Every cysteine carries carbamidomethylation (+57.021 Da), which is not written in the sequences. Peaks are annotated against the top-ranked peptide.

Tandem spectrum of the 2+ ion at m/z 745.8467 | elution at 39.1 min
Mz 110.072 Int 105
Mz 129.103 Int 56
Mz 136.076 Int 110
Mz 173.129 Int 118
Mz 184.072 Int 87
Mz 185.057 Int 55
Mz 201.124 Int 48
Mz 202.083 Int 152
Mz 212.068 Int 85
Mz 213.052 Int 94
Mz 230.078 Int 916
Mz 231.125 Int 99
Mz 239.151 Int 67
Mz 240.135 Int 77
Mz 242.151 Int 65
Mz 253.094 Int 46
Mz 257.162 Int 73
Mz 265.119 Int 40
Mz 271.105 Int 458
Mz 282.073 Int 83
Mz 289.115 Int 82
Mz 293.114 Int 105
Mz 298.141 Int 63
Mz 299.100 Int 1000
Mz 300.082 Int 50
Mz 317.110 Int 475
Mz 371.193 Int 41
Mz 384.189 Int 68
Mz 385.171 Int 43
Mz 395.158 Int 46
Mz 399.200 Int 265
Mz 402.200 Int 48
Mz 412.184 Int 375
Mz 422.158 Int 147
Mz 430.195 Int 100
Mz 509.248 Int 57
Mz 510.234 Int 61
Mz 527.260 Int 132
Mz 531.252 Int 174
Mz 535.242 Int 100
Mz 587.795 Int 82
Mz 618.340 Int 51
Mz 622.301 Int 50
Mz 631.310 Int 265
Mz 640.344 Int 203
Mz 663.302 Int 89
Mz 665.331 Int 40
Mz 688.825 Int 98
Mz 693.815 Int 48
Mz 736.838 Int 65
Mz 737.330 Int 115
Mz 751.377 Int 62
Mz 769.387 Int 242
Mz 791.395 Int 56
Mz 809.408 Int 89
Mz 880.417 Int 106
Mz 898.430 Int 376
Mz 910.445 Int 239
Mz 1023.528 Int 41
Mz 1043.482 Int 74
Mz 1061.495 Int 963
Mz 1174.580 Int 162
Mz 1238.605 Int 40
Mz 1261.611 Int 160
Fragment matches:
m/z 271.11: y2
m/z 399.20: y3
m/z 527.26: y4
m/z 640.34: y5
m/z 769.39: y6
m/z 898.43: y7
m/z 1061.50: y8
m/z 531.25: y8++
m/z 1174.58: y9
m/z 587.80: y9++
m/z 1261.61: y10
m/z 631.31: y10++
m/z 688.83: y11++
m/z 230.08: b2
m/z 317.11: b3
m/z 430.20: b4
m/z 253.09: y2-H2O
m/z 509.25: y4-H2O
m/z 510.23: y4-NH3
m/z 751.38: y6-H2O
m/z 880.42: y7-H2O
m/z 1043.48: y8-H2O
m/z 622.30: y10-H2O++
m/z 212.07: b2-H2O
m/z 213.05: b2-NH3
m/z 299.10: b3-H2O
m/z 300.08: b3-NH3
m/z 412.18: b4-H2O
m/z 202.08: a2
m/z 289.12: a3
m/z 402.20: a4
m/z 736.84: parent-H2O++
m/z 737.33: parent-NH3++
m/z 173.13: int. SI-CO
m/z 201.12: int. SI
m/z 242.15: int. LQ
m/z 257.16: int. QK
m/z 265.12: int. YE-CO
m/z 293.11: int. YE
m/z 371.19: int. ELQ
m/z 422.16: int. YEE
m/z 535.24: int. IYEE
m/z 110.07: imm(H)
m/z 136.08: imm(Y)
Hits: {"NDSIYEELQKHD": "99%"}
PTMs: none
Calculated monoisotopic mass: 1489.6685 Da
Intensity explained: 86%
Neutral mass: 1489.679 Da

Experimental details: The origin of the sample is Homo sapiens. Spectra were acquired by HCD fragmentation.